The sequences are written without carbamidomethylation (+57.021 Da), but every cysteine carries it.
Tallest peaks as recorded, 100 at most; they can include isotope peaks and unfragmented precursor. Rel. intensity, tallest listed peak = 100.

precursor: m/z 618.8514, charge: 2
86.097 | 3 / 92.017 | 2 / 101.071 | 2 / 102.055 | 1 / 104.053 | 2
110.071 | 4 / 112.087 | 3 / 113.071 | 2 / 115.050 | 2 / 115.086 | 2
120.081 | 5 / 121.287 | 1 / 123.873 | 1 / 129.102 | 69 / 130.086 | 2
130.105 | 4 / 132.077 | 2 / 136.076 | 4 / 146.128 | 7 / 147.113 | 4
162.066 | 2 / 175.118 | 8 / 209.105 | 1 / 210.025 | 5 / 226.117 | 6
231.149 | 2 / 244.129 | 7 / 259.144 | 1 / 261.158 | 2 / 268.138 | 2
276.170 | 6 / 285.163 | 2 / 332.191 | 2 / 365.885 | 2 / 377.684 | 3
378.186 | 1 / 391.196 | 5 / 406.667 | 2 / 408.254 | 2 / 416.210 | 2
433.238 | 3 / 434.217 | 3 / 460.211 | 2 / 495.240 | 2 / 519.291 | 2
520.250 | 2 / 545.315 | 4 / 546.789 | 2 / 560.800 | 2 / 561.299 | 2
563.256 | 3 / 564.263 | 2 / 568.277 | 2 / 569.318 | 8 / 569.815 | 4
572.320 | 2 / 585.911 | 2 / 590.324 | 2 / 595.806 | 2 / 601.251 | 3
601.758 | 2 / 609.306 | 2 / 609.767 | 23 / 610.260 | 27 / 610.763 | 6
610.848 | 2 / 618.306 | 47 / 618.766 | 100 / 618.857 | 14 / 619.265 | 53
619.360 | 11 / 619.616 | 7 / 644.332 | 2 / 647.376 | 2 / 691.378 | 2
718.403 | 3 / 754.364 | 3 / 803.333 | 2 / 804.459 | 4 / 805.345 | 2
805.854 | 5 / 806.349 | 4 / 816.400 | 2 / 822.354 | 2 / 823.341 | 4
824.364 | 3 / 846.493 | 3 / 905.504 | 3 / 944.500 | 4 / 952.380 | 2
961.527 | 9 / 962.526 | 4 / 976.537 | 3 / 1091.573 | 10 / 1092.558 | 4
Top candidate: not identified
Measured neutral mass: 1235.688 Da

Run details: The study's record names Homo sapiens and Mus musculus. Protease: trypsin. The instrument used was Q Exactive.